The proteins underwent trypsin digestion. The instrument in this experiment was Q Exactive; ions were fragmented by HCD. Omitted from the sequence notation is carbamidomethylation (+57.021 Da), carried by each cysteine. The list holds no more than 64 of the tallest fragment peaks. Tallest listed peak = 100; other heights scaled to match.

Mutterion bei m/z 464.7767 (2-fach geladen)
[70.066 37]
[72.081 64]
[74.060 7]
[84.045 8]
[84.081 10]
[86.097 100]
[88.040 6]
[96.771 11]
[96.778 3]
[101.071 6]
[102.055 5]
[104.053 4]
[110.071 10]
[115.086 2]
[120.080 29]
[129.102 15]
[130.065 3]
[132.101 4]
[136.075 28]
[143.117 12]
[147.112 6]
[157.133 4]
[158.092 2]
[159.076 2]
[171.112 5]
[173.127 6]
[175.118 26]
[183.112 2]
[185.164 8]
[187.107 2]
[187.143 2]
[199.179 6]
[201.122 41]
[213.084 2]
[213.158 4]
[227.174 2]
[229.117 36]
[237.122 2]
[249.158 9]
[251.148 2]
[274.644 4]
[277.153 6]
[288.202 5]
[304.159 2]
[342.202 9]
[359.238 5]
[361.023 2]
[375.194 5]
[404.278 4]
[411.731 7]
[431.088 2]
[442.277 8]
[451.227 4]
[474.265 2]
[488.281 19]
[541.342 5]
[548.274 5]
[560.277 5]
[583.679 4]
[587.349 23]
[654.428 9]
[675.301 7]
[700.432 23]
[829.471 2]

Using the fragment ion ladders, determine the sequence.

The precursor m/z of 464.7767 at charge 2+ translates to a neutral mass of 927.539 Da.

y series | from C-terminus | start H2O + H+ (19.018):
y1 175.118: +156.100 = R
y2 288.202: +113.084 = L/I
y3 359.238: +71.036 = A
y4 474.265: +115.027 = possibly D
y5 587.349: +113.084 = L/I
y6 700.432: +113.083 = L/I
The whole peptide (MH+) lies 228.11 above the last y ion, matching tentatively D + L/I, or E + V, order unknown

The b series goes from the N-terminus, and its starting value is a proton (1.007):
b2 229.117: +228.110 = tentatively D + L/I, or E + V, or M + P, order unknown
b3 342.202: +113.085 = L/I

Combined: <gap 228.110>LL<gap 115.027>ALR. These steps give only the mass of each gap. Each L may be isoleucine.

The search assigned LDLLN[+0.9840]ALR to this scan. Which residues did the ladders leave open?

- LD: calculated 228.111, observed 228.110
- N[+0.9840]: calculated 115.027, observed 115.027
Its calculated mass is 927.539 Da, and the precursor gives 927.539.

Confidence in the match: almost certain, 99%
Peak assignments: imm. L/I at 86.10; a2 at 201.12; b2 at 229.12; y1 at 175.12; y5 at 587.35; y6 at 700.43; b3 at 342.20; imm. D at 88.04; y3 at 359.24; y2 at 288.20; y1-NH3 at 158.09; y4 at 474.27